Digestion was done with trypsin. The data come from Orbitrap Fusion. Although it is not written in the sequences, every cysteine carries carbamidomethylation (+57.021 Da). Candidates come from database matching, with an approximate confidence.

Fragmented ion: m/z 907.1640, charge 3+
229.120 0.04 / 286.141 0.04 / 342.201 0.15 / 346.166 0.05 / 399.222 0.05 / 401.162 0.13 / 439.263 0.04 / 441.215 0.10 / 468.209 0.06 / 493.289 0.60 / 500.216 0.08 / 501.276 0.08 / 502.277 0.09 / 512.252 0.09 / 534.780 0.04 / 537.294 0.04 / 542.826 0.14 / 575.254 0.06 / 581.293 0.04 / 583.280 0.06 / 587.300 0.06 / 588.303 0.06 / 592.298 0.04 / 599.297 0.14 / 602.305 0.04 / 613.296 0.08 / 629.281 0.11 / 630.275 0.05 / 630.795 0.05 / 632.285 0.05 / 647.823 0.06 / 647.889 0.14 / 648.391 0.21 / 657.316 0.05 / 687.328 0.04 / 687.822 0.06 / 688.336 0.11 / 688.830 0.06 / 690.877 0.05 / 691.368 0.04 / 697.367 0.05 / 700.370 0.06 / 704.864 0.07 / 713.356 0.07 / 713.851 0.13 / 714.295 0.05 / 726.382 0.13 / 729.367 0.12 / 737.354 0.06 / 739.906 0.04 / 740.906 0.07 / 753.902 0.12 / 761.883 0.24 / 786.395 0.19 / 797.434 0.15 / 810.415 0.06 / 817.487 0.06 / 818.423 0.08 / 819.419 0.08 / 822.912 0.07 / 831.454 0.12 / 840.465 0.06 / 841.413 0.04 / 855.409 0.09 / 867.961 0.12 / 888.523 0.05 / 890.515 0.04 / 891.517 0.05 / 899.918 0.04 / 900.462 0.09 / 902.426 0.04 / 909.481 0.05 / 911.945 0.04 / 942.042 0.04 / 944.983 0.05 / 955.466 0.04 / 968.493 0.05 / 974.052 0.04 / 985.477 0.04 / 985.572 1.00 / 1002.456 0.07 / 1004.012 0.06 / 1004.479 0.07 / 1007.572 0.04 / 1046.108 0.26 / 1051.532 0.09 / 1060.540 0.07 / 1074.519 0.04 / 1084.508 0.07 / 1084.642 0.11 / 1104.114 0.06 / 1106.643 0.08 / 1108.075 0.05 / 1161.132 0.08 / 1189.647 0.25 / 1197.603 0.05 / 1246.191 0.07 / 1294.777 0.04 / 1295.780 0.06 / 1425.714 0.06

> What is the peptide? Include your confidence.
DILGDDPLTDKIEPIVPAEMALLIK
Confidence: firm, 99%

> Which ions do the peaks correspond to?
817.487: y7
888.523: y8
985.572: y9
493.289: y9 2+
1084.642: y10
542.826: y10 2+
1294.777: y12
647.889: y12 2+
890.515: y16 2+
1046.108: y19 2+
1161.132: y21 2+
1189.647: y22 2+
1246.191: y23 2+
229.120: b2
342.201: b3
399.222: b4
629.281: b6
592.298: b11 2+
1425.714: b13
713.356: b13 2+
761.883: b14 2+
818.423: b15 2+
867.961: b16 2+
583.280: b11-H2O 2+
286.141: internal-LGD
500.216: internal-PAEMA
613.296: internal-PAEMAL
648.391: y12 2+ 13C
1295.780: y12 13C

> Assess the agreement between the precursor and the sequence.
Theoretical m/z 907.1661; mass error -2.3 ppm.